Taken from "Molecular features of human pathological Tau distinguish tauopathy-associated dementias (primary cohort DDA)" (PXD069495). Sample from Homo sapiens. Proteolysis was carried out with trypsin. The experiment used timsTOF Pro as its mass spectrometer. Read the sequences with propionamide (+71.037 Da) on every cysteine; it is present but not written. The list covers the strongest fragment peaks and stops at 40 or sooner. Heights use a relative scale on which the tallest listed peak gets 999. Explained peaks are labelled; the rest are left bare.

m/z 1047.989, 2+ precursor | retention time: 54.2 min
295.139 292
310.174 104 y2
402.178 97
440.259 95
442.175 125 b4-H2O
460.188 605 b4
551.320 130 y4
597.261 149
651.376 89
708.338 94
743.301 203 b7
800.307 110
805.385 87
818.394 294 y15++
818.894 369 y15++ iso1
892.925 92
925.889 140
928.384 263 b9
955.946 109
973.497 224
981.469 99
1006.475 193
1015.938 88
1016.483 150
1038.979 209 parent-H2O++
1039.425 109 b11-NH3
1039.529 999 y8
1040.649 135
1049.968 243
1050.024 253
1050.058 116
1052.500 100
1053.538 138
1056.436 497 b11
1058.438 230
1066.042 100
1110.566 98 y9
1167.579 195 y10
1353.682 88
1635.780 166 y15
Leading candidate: [Formyl]-ATQMPEGGQGAPPMYQLYK, doubtful, 25%
Measured neutral mass: 2093.963 Da